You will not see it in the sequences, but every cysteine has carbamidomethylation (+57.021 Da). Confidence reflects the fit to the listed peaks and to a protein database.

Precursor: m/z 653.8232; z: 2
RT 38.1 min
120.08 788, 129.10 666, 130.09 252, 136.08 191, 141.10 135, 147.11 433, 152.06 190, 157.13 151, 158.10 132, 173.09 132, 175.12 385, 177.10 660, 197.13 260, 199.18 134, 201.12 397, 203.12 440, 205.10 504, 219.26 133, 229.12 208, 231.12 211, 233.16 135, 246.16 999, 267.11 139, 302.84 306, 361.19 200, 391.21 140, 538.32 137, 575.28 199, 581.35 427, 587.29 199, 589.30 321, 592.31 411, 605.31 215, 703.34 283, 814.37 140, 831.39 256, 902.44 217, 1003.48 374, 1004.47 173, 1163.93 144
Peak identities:
175.12,y1
246.16,y2
361.19,y3
575.28,y5
703.34,y6
831.39,y7
902.44,y8
1003.48,y9
205.10,b2
814.37,y7-NH3
587.29,b6-NH3
177.10,a2
173.09,int TA
201.12,int VT
120.08,immonium F
Candidates, best first:
1. GFVTAQQVDDAR (firm)
Modifications: none
Calculated monoisotopic mass: 1305.6313 Da
Precursor error: +0.4 ppm
Matched intensity: 49%
Taxon: Proteus mirabilis
Measured neutral mass: 1305.632 Da
Residues whose order the peaks leave open: G1-F2, V8-D9

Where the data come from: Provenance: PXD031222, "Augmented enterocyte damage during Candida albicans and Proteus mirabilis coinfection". The study covers Candida albicans and Proteus mirabilis HI4320. Pellets were bead-beaten in SDS lysis buffer; supernatants were concentrated on C4 SPE. Proteins were reduced, alkylated, acetone-precipitated and digested with trypsin/LysC. Nano-LC on a 50 cm C18 column, positive ESI, Q Exactive HF data-dependent Top15 HCD, label-free. Sample conditions: strain: HI4320; medium: KBM cell culture medium; treatment: none (unconditioned medium); time: 5 h. Proteolytic enzyme: trypsin. The experiment used Q Exactive HF as its mass spectrometer.